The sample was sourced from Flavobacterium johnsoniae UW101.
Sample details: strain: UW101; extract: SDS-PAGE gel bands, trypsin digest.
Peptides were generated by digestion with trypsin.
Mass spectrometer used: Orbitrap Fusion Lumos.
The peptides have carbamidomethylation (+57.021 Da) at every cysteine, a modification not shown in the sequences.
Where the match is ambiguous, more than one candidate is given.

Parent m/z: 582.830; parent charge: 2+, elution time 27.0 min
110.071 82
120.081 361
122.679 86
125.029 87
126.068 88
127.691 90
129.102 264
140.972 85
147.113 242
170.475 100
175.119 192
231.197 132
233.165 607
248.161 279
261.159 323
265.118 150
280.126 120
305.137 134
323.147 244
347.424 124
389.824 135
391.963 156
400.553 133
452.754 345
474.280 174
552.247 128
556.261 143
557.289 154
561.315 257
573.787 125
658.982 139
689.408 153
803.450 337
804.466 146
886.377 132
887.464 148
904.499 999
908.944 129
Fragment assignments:
  175.12 y1 +R
  474.28 y3 +WI
  561.32 y4 +S
  689.41 y5 +K
  803.45 y6 +N
  904.50 y7 +T
  452.75 y7++
  261.16 b2 +FI
  887.46 y7-NH3
  233.17 a2
  120.08 immonium F
Proposed sequence: FITNKSWIR, probability 0.99
Calculated monoisotopic mass: 1163.6451 Da
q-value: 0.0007
Measured neutral mass: 1163.645 Da
Order not shown by the fragments: F1-I2, W7-I8